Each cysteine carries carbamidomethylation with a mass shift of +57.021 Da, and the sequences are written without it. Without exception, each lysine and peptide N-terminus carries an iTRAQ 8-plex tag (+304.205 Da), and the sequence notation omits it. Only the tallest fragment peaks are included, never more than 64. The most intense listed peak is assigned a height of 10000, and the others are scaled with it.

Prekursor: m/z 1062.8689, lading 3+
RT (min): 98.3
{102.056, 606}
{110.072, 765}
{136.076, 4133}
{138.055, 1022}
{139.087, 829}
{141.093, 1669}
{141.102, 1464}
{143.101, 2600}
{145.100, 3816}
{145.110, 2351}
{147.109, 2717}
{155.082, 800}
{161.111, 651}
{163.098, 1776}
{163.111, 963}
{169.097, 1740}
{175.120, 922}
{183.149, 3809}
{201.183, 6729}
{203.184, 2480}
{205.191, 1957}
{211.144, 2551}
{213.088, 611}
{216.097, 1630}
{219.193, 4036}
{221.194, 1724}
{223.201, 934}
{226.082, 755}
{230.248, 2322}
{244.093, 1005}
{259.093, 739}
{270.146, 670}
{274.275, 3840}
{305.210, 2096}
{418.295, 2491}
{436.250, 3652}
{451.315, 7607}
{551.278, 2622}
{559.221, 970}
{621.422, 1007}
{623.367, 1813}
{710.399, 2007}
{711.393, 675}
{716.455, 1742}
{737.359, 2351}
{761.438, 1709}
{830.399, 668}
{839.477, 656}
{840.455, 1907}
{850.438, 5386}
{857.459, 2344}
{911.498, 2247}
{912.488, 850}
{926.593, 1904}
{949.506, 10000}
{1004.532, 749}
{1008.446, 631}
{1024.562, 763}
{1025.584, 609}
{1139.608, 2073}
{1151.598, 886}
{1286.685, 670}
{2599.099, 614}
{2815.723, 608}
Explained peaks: 451.315 y1 | 418.295 b1 | 840.455 b4 | 911.498 b5 | 1024.562 b6 | 1139.608 b7 | 1286.685 b8 | 102.056 Imm-E | 136.076 Imm-Y | 305.210 whole tag
Peptide matches:
* LCYVALDFEQEMATVASSSSLEK	0.90
PTMs: only the fixed ones; Precursor error: -7.4 ppm; Cleavages seen: 7 of 22; Source protein: POTE ankyrin domain family member F (POTEF, A5A3E0); Protein positions: 916-938

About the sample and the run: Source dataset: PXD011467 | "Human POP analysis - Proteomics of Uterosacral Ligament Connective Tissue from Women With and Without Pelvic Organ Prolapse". The sample was prepared from Homo sapiens. Conditions of this sample: material: uterosacral ligament connective tissue. Proteins were subjected to digestion with trypsin. Instrument of acquisition: Q Exactive.